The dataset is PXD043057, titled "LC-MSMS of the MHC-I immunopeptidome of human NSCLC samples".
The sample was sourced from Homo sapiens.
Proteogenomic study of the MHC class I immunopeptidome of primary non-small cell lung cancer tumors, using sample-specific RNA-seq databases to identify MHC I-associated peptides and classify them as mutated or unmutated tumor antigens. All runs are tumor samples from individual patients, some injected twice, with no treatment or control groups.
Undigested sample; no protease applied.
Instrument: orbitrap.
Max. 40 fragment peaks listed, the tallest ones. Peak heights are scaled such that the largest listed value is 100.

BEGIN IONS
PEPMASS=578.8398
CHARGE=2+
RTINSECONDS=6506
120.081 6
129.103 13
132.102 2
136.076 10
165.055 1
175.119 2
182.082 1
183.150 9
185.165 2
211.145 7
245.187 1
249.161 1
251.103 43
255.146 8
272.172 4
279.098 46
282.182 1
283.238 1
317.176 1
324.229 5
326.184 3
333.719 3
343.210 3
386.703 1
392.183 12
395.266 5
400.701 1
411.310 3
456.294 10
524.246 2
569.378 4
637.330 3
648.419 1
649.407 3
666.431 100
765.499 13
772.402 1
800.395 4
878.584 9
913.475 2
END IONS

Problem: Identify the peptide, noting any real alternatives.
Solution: DYLVPILAPR
Est. probability: 99%
Alternatives: none

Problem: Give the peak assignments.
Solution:
666.431 → y6
279.098 → b2
251.103 → a2
765.499 → y7
392.183 → b3
136.076 → imm Y
456.294 → y4
878.584 → y8
183.150 → int(PI-CO)
255.146 → y2-NH3
211.145 → int(PI)
324.229 → int(PIL)
395.266 → int(PILA)
569.378 → y5
272.172 → y2
333.719 → y6++
343.210 → y3
649.407 → y6-NH3
326.184 → y3-NH3
175.119 → y1
282.182 → int(LAP)